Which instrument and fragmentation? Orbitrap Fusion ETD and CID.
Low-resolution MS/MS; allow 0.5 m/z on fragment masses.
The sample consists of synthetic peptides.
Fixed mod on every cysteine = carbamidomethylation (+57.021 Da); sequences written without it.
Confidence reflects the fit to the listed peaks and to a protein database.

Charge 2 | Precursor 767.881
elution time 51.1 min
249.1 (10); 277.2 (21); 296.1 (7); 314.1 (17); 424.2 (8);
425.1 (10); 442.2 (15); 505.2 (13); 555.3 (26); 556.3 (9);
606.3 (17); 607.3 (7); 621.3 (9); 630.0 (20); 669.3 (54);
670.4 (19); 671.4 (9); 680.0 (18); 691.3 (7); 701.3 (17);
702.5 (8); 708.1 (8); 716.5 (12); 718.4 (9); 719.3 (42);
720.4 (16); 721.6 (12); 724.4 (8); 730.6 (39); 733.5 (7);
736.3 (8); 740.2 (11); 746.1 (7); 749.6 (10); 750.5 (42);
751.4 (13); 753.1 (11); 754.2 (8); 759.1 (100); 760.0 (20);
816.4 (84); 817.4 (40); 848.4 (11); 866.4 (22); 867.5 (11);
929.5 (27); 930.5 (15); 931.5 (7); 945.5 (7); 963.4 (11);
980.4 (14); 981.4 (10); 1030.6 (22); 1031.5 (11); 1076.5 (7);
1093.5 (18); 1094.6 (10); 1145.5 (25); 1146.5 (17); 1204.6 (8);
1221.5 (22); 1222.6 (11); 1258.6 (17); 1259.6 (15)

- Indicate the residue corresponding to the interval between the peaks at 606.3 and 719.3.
  The observed gap, 113.0, agrees with the residue mass of leucine or isoleucine (L/I), 113.1.

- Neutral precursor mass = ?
  Computed: 1533.747 Da. Method: (m/z − 1.00728) × 2.

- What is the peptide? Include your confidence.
  FEIDTLFNLQHTG
Probability: 99%

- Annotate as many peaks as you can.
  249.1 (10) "a2+"; 277.2 (21) "b2+"; 296.1 (7) "y3-H2O+"; 314.1 (17) "y3+"; 424.2 (8) "y4-H2O+";
425.1 (10) "none"; 442.2 (15) "y4+"; 505.2 (13) "b4+"; 555.3 (26) "y5+"; 556.3 (9) "y5+ iso1";
606.3 (17) "b5+"; 607.3 (7) "b5+ iso1"; 621.3 (9) "none"; 630.0 (20) "y11++"; 669.3 (54) "y6+";
670.4 (19) "y6+ iso1"; 671.4 (9) "none"; 680.0 (18) "b11++"; 691.3 (7) "a6+"; 701.3 (17) "b6-H2O+";
702.5 (8) "b6-H2O+ iso1"; 708.1 (8) "none"; 716.5 (12) "none"; 718.4 (9) "none"; 719.3 (42) "b6+";
720.4 (16) "b6+ iso1"; 721.6 (12) "none"; 724.4 (8) "none"; 730.6 (39) "b12++"; 733.5 (7) "none";
736.3 (8) "none"; 740.2 (11) "none"; 746.1 (7) "none"; 749.6 (10) "none"; 750.5 (42) "none";
751.4 (13) "none"; 753.1 (11) "none"; 754.2 (8) "none"; 759.1 (100) "p-H2O++"; 760.0 (20) "none";
816.4 (84) "y7+"; 817.4 (40) "y7+ iso1"; 848.4 (11) "b7-H2O+"; 866.4 (22) "b7+"; 867.5 (11) "b7+ iso1";
929.5 (27) "y8+"; 930.5 (15) "y8+ iso1"; 931.5 (7) "none"; 945.5 (7) "none"; 963.4 (11) "b8-NH3+";
980.4 (14) "b8+"; 981.4 (10) "b8+ iso1"; 1030.6 (22) "y9+"; 1031.5 (11) "y9+ iso1"; 1076.5 (7) "b9-NH3+";
1093.5 (18) "b9+"; 1094.6 (10) "b9+ iso1"; 1145.5 (25) "y10+"; 1146.5 (17) "y10+ iso1"; 1204.6 (8) "b10-NH3+";
1221.5 (22) "b10+"; 1222.6 (11) "b10+ iso1"; 1258.6 (17) "y11+"; 1259.6 (15) "y11+ iso1"

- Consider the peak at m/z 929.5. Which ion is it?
  m/z 929.5 is labelled y8+, which refers to the last 8 residues (LFNLQHTG), charge 1+.

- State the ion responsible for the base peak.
  The m/z 759.1 peak is p-H2O++, meaning the whole peptide after loss of water.

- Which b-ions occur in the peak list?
  b2, b4, b5, b6, b7, b8, b9, b10, b11 and b12.